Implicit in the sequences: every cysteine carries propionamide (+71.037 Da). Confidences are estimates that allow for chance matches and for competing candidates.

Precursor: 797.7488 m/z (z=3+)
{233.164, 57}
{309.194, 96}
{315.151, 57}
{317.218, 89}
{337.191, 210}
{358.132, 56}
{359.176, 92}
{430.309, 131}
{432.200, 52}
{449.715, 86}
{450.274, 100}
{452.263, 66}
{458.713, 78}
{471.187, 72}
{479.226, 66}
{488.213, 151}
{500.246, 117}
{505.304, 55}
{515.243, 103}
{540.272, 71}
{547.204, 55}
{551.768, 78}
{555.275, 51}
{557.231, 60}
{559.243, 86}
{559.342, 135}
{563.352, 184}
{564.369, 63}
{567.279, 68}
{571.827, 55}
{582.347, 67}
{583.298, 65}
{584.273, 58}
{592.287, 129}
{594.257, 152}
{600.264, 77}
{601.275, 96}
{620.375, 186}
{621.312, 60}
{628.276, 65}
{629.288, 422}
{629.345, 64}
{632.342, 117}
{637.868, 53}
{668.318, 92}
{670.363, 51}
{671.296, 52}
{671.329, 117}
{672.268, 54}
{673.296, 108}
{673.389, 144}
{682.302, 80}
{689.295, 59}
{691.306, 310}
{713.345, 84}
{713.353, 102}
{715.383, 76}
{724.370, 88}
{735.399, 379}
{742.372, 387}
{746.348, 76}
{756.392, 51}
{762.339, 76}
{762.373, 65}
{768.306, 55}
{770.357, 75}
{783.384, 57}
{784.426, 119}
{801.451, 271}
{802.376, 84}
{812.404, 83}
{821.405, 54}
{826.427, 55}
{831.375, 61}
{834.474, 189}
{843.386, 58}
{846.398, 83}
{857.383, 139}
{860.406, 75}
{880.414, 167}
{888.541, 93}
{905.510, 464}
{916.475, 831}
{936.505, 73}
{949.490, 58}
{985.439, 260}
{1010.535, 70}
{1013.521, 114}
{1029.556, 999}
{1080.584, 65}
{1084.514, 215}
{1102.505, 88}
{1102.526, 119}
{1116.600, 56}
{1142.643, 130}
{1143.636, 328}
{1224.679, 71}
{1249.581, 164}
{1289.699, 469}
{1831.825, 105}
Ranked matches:
* NLSNAEICSVFLLDQNELVAK: almost certain, 99%
Mods: only the fixed ones; Theoretical neutral mass: 2390.2152 Da; Precursor mass error: +3.9 ppm; Matched intensity: 40%; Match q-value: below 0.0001; Neutral mass: 2390.225 Da; Residues whose order the peaks leave open: N1-A5, C8-V10, V19-K21
Assigned peaks:
317.218,y3
430.309,y4
559.342,y5
673.389,y6
801.451,y7
916.475,y8
1029.556,y9
1142.643,y10
571.827,y10^2+
1289.699,y11
500.246,b5
629.288,b6
742.372,b7
1102.526,b10
1249.581,b11
784.426,y7-17
724.370,b7-18
985.439,b9-18
1084.514,b10-18
488.213,int. AEIC

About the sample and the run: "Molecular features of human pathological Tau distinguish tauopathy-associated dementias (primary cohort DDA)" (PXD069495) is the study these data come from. Sample species: Homo sapiens. Conditions of this sample: material: cerebral cortex; clinical group: chronic traumatic encephalopathy; extract: sarkosyl-insoluble fraction. The enzyme used for digestion was trypsin. Spectra from timsTOF Pro.